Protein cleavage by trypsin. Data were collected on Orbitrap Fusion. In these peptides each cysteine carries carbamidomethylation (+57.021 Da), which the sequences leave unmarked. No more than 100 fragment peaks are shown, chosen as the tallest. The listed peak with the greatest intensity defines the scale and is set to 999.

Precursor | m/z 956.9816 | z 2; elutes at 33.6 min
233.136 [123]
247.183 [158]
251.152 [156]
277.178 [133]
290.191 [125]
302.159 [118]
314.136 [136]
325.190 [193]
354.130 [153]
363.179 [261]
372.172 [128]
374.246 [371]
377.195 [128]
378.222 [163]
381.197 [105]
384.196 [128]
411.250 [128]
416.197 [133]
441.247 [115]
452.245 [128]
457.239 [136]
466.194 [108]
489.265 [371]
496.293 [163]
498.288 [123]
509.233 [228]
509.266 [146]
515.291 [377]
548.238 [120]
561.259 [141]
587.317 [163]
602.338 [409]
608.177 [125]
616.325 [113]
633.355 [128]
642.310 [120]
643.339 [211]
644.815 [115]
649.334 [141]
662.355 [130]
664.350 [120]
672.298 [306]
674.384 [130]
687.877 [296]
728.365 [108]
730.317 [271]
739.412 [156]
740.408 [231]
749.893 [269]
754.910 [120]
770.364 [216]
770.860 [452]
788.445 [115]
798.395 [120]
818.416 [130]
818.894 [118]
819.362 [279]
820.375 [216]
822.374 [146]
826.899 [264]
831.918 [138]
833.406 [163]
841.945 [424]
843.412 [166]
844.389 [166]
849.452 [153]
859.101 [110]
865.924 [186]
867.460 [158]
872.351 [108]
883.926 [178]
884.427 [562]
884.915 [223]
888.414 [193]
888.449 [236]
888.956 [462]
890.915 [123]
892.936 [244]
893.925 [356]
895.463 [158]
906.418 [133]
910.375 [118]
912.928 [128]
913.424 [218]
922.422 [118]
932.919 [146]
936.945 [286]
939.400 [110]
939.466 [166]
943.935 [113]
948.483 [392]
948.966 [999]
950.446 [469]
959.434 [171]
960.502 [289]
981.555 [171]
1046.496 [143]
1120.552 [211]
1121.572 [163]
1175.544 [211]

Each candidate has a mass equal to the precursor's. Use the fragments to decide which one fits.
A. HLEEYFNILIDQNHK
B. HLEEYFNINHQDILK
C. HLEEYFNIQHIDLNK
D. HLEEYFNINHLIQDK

HLEEYFNIQHIDLNK, option C.

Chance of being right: 0.99
Assigned peaks: 233.136: b2-18 | 251.152: b2 | 374.246: y3 | 489.265: y4 | 509.233: b4 | 672.298: b5 | 739.412: y6 | 770.364: b12^2 | 819.362: b6 | 826.899: b13^2 | 831.918: y13^2 | 849.452: y7-18 | 867.460: y7 | 883.926: b14^2 | 888.449: y14^2 | 888.956: y14^2 isotope | 948.483: p-17^2 | 1046.496: b8